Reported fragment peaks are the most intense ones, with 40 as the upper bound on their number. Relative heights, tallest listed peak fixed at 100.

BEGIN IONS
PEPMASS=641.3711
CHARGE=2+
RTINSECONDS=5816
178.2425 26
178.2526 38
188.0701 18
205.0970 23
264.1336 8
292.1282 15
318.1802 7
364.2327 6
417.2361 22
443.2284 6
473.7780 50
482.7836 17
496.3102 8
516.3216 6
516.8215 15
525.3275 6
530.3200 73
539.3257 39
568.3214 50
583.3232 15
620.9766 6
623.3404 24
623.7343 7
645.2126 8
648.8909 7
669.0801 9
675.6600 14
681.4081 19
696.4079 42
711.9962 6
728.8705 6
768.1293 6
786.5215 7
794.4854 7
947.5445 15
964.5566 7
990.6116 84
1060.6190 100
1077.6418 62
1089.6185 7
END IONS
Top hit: QYPVIIHLIW
Assignment confidence: 0.99
Calculated monoisotopic mass: 1280.7281 Da
Matched intensity: 72%
Bonds covered: 6 of 9
Protein: Very long chain fatty acid elongase 1 (ELOVL1, Q9BW60)
Location: 228-237
Species: Homo sapiens
Neutral mass: 1280.728 Da
Peak assignments: 205.0970 y_1, 264.1336 a_2, 292.1282 b_2, 318.1802 y_2, 364.2327 internal IIH, 417.2361 b_7-H2O 2+, 473.7780 b_8-H2O 2+, 482.7836 b_8 2+, 530.3200 b_9-H2O 2+, 539.3257 b_9 2+, 568.3214 y_4, 583.3232 b_5-H2O, 681.4081 y_5, 696.4079 b_6-H2O, 794.4854 y_6, 964.5566 b_8, 990.6116 y_8, 1060.6190 b_9-NH3, 1077.6418 b_9

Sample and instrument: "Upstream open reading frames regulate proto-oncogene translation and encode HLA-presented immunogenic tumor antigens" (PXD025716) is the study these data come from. The analysed material came from Homo sapiens. The sample: material: CD34-enriched hematopoietic progenitor cells from mobilized blood; clinical group: benign (no hematological malignancy); extract: HLA class I peptides (W6/32 immunoaffinity); method: nano-LC-MS/MS, Orbitrap Fusion Lumos, CID, positive. The workflow contained no protease digestion step. The fragmentation method was CID.